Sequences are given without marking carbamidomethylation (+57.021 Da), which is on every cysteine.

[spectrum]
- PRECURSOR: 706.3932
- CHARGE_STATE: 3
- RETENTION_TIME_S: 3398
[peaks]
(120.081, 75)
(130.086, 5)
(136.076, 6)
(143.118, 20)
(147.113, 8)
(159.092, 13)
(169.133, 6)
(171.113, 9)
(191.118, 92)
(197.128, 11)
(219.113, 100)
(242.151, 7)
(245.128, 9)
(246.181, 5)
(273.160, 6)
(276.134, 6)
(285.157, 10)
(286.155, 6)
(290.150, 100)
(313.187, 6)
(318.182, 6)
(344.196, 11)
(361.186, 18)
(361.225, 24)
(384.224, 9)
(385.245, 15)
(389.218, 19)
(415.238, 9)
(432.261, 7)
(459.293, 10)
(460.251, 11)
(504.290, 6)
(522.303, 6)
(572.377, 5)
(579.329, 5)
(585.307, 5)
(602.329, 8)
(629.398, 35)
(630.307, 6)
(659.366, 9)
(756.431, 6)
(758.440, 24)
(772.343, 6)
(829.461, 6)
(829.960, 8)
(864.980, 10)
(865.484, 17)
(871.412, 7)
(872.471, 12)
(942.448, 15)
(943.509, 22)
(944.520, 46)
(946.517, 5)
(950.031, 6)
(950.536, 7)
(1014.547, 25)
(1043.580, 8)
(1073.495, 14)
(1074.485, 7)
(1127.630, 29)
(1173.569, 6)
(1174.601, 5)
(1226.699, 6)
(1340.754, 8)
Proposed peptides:
* AFAVAFGINVLAANVHHPVLG (99%)
Modified residues: none
Formula: C100H153N27O24
Calculated mass: 2116.1582 Da
Share of listed intensity explained: 66%
Protein match: Biotinidase (BTD, P43251)
Position in protein: 287-307
Taxon: Homo sapiens
Observed mass: 2116.158 Da
Identified fragments: y(4) at 385.245, y(5) at 522.303, y(6) at 659.366, y(8) at 872.471, y(9) at 943.509, y(10) at 1014.547, y(11) at 1127.630, y(12) at 1226.699, y(13) at 1340.754, y(16) 2+ at 829.461, y(17) 2+ at 864.980, y(19) 2+ at 950.031, b(2) at 219.113, b(3) at 290.150, b(4) at 389.218, b(5) at 460.251, y(2)-H2O at 171.113, a(2) at 191.118, a(4) at 361.225, a(5) at 432.261, int PV-CO at 169.133, int PV at 197.128, int AVA at 242.151, int AFG at 276.134, int GIN at 285.157, int FAV at 318.182, int GINV at 384.224, imm. F at 120.081, y(16) 2+ M+1 at 829.960, y(17) 2+ M+1 at 865.484, y(19) 2+ M+1 at 950.536

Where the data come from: Species of origin: Homo sapiens. Fragment ions were generated by HCD.